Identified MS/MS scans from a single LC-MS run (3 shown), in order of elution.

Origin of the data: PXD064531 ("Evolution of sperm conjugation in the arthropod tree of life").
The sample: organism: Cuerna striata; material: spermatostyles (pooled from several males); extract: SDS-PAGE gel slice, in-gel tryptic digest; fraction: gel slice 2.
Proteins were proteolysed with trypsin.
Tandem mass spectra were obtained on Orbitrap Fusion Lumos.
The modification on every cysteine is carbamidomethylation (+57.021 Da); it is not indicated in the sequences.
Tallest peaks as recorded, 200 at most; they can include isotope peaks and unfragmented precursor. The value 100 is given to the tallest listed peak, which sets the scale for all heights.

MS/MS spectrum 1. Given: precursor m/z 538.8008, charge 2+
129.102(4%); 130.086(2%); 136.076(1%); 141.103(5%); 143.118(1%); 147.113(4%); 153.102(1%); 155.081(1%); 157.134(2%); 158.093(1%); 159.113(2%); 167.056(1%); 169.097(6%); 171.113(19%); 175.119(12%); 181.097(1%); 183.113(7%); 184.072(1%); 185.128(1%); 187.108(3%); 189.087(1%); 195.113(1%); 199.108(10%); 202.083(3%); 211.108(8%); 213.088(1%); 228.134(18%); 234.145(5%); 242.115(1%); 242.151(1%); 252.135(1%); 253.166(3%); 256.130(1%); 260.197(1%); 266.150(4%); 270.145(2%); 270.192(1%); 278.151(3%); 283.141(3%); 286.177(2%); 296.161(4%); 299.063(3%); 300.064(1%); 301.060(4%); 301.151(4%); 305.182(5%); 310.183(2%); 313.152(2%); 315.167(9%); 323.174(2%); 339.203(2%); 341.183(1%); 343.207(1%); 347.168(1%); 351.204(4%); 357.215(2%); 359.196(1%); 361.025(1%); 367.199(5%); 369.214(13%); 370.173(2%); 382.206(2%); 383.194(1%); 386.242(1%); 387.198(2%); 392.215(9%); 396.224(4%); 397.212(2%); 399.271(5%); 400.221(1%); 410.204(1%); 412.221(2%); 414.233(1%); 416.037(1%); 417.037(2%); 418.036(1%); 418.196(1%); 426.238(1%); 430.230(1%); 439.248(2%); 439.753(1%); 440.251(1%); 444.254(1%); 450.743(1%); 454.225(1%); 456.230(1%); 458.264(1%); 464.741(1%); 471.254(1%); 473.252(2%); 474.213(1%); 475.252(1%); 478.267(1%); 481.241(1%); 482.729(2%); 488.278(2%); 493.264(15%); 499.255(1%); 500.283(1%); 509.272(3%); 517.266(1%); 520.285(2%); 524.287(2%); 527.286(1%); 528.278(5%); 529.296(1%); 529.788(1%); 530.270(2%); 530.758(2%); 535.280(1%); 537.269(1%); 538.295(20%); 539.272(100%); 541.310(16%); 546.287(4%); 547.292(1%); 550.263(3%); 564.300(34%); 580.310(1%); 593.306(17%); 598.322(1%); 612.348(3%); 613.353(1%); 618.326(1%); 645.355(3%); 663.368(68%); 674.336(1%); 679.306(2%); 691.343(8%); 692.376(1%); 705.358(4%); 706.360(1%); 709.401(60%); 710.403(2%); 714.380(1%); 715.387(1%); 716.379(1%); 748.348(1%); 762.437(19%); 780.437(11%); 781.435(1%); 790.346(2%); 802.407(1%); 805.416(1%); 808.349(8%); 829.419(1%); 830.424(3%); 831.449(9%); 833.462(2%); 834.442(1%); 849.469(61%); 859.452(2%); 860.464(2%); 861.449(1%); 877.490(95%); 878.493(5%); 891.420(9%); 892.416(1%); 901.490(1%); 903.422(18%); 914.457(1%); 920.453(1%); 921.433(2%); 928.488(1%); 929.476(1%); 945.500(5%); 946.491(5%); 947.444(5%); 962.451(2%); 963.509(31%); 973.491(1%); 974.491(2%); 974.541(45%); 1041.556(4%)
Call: INSVVATSASK (99%)
Identified fragments:
- 129.102: y1-H2O
- 130.086: y1-NH3
- 147.113: y1
- 211.108: b2-NH3
- 228.134: b2
- 234.145: y2
- 283.141: internal-NSV-H2O
- 286.177: internal-SVV
- 301.151: internal-NSV
- 305.182: y3
- 315.167: b3
- 357.215: internal-SVVA
- 359.196: internal-VATS
- 386.242: a4
- 392.215: y4
- 396.224: b4-H2O
- 397.212: b4-NH3
- 400.221: internal-NSVV
- 414.233: b4
- 473.252: y10-H2O(2+)
- 475.252: y5-H2O
- 493.264: y5
- 546.287: y6-H2O
- 547.292: y6-H2O 13C
- 564.300: y6
- 645.355: y7-H2O
- 663.368: y7
- 762.437: y8
- 849.469: y9
- 945.500: y10-H2O
- 946.491: y10-NH3
- 963.509: y10
Another precursor seems to contribute: TPPAPAPTPAR (2+, m/z 538.30): y1 175.119, b2 199.108, b3 296.161, y3 343.207, b4 367.199, y4 444.254, y5 541.310, y6 612.348, y7 709.401, y8 780.437, y9 877.490, y10 974.541

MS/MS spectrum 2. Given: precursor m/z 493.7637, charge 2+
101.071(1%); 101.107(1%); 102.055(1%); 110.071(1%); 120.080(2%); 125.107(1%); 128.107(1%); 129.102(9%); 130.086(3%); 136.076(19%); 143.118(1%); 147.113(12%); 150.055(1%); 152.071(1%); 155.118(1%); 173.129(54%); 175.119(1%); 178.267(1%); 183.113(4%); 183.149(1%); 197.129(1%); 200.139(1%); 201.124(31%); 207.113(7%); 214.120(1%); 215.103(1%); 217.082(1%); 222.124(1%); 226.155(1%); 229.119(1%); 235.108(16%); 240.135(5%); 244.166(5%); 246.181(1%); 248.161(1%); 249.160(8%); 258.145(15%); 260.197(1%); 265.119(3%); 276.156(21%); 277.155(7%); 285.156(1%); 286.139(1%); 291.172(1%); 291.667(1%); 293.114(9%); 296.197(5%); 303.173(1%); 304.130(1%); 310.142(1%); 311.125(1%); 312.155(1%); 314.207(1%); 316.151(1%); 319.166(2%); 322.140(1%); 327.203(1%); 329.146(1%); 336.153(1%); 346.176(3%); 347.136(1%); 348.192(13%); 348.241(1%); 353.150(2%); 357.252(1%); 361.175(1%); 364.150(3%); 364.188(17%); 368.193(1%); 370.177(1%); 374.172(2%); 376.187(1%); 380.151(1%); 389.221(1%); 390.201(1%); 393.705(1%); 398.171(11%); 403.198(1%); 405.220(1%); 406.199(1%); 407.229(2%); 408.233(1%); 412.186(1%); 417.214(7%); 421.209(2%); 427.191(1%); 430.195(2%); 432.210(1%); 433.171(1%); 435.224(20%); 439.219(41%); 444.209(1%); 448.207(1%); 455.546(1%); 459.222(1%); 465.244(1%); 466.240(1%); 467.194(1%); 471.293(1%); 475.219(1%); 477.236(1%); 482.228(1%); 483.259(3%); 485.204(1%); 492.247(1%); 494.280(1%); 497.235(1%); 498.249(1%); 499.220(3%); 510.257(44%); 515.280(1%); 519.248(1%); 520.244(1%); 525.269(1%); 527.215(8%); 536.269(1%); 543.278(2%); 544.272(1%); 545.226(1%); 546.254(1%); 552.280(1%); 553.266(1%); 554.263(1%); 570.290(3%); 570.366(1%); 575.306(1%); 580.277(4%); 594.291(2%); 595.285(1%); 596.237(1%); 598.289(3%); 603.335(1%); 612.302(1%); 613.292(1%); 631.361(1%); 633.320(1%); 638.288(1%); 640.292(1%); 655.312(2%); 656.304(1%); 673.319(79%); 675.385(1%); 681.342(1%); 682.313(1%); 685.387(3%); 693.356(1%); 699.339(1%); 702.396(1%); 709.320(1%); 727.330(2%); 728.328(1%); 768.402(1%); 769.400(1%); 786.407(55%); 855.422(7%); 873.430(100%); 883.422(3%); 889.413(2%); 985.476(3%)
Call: ISIYAYEK (99%)
Identified fragments:
- 101.107: immonium K
- 102.055: immonium E
- 129.102: y1-H2O
- 130.086: y1-NH3
- 136.076: immonium Y
- 147.113: y1
- 173.129: a2
- 183.113: b2-H2O
- 201.124: b2
- 207.113: internal-YA-CO
- 235.108: internal-YA
- 249.160: internal-IY-CO
- 258.145: y2-H2O
- 265.119: internal-YE-CO
- 276.156: y2
- 277.155: internal-IY
- 293.114: internal-YE
- 296.197: b3-H2O
- 314.207: b3
- 346.176: internal-SIY-H2O
- 348.192: internal-IYA
- 364.150: internal-AYE
- 364.188: internal-SIY
- 393.705: y6(2+)
- 398.171: internal-YAY
- 421.209: y3-H2O
- 435.224: internal-SIYA
- 439.219: y3
- 492.247: y4-H2O
- 510.257: y4
- 527.215: internal-YAYE
- 655.312: y5-H2O
- 673.319: y5
- 693.356: b6-H2O
- 786.407: y6
- 855.422: y7-H2O
- 873.430: y7

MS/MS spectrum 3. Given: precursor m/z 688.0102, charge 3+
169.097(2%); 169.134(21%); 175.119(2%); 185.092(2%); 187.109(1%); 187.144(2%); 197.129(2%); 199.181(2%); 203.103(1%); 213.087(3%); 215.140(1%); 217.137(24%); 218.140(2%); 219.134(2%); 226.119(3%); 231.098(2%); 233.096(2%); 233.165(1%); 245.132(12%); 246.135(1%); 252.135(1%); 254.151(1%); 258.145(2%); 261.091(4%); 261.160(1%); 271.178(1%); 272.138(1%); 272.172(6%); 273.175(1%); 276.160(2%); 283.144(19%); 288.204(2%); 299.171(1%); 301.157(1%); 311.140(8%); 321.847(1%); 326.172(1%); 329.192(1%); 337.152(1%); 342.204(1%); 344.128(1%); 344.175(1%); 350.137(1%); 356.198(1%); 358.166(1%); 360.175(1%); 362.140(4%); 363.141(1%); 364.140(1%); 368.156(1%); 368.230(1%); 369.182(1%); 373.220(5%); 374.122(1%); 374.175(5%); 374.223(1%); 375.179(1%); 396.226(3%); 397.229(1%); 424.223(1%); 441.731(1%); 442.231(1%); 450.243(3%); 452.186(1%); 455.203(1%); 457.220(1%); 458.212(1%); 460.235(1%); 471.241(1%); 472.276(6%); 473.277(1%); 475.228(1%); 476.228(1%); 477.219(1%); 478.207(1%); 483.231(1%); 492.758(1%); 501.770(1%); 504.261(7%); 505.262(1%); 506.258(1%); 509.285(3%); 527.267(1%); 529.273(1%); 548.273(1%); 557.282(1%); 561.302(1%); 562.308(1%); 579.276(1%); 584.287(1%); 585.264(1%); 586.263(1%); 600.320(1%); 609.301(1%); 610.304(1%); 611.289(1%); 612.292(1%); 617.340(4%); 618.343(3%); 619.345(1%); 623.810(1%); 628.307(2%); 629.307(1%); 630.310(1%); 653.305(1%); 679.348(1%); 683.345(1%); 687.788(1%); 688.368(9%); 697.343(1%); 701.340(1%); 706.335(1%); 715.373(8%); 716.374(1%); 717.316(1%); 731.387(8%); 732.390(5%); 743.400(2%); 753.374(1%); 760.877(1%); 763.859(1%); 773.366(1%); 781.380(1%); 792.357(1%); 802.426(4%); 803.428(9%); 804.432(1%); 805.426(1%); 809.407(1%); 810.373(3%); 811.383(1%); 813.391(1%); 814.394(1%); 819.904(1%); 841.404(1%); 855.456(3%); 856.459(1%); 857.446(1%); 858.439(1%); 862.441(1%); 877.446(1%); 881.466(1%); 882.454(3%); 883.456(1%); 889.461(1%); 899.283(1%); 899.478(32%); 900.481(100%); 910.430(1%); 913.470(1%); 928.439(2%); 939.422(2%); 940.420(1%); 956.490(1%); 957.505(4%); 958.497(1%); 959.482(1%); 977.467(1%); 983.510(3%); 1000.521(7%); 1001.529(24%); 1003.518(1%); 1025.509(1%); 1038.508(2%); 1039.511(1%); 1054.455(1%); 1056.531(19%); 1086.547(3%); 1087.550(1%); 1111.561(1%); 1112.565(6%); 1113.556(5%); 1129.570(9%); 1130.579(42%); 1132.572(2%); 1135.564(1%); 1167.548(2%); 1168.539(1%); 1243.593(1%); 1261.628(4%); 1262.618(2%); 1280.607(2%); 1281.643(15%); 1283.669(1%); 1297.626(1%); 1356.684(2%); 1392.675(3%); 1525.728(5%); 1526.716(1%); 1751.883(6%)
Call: YFLIDEPQPTDRDPVEK (99%)
Identified fragments:
- 258.145: y2-H2O
- 283.144: a2
- 311.140: b2
- 396.226: a3
- 397.229: a3 13C
- 424.223: b3
- 471.241: y8-H2O(2+)
- 472.276: y4
- 473.277: y4 13C
- 584.287: y10-NH3(2+)
- 743.400: y6
- 781.380: b6
- 819.904: y14(2+)
- 841.404: y7-NH3
- 858.439: y7
- 959.482: y8
- 1056.531: y9
- 1281.643: y11
- 1392.675: y12-H2O
- 1525.728: y13
- 1751.883: y15
Another precursor seems to contribute: LMETPANLMTPR (2+, m/z 687.35): y1 175.119, b2 245.132, y2 272.172, y3 373.220, b3 374.175, y4 504.261, y5 617.340, y6 731.387, y7 802.426, y8 899.478, y9 1000.521, y10 1129.570